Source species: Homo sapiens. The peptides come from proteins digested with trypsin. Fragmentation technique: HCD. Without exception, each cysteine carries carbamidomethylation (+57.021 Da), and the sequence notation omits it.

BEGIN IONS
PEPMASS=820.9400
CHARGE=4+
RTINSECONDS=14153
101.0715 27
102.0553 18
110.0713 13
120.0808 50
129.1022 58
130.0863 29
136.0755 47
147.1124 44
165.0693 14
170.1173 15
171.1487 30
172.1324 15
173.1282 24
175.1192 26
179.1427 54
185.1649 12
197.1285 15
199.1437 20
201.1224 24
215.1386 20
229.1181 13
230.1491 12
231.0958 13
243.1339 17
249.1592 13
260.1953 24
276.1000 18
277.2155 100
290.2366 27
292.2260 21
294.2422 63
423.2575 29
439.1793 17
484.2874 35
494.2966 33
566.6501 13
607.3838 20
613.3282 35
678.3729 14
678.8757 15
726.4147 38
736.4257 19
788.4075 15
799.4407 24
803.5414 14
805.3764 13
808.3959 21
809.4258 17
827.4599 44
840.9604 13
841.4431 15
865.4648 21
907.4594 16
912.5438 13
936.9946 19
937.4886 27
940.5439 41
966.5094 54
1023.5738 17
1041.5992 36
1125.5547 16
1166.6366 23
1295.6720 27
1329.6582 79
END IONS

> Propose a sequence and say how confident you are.
* RVLDELTLTKADLEM[Oxidation]QIESLTEELAYLK: 0.99

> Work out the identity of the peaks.
129.1022 y1-H2O
966.5094 y8
120.0808 b2-NH3++
136.0755 imm. Y
827.4599 b7
147.1124 y1
940.5439 b8
726.4147 b6
1041.5992 b9
613.3282 b5
484.2874 b4
494.2966 y4
130.0863 y1-NH3
423.2575 y3
937.4886 b16++ isotope
1295.6720 y11
101.0715 imm. Q
201.1224 internal-SL
173.1282 internal-SL-CO
260.1953 y2
799.4407 b14++
1166.6366 y10
865.4648 y7
607.3838 y5
215.1386 internal-LT
936.9946 b16++
736.4257 y6
276.1000 internal-M[Oxidation]Q
102.0553 imm. E
1023.5738 b9-H2O
243.1339 internal-EL
197.1285 internal-LT-H2O
678.8757 b12++ isotope
678.3729 b12++
231.0958 internal-TE
912.5438 a8
229.1181 internal-LD
230.1491 internal-TK

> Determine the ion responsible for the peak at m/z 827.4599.
The identity of the m/z 827.4599 peak is b7: the first 7 residues (RVLDELT), charge 1+.

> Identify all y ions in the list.
y1, y2, y3, y4, y5, y6, y7, y8, y10 and y11.